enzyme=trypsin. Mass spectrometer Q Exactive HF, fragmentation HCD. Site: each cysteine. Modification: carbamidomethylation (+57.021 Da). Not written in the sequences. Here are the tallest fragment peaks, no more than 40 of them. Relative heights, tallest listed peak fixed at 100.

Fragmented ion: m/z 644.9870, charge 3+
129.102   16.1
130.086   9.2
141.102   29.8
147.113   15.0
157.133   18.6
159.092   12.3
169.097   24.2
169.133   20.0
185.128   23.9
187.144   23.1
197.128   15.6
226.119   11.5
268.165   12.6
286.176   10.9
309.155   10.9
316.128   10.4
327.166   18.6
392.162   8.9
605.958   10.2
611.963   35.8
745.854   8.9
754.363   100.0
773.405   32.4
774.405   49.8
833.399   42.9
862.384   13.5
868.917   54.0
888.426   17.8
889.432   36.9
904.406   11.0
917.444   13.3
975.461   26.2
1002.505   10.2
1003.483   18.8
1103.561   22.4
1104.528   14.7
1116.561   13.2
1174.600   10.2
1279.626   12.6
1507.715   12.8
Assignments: 147.11: y1, 904.41: y7, 1003.48: y8, 1116.56: y9, 1279.63: y10, 1507.72: y12, 754.36: y12²⁺, 833.40: y14²⁺, 868.92: y15²⁺, 917.44: y16²⁺, 611.96: y16³⁺, 197.13: b2, 268.17: b3, 129.10: y1-H2O, 130.09: y1-NH3, 745.85: y12-NH3²⁺, 169.13: a2, 141.10: PA-CO internal, 169.10: PA internal, 226.12: PAG internal, 327.17: PAGT internal, 392.16: PMY internal
Sequences that fit:
1) VPAGTPMYLVNRDENEK - 0.99
Modified residues: none
Formula: C83H133N23O28S
Calculated mass: 1931.9411 Da
Mass error: -1.0 ppm
Bond coverage: 9 of 16
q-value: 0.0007
Observed mass: 1931.939 Da
Stretches of unproven order: G4-T5, P6-M7, N11-E16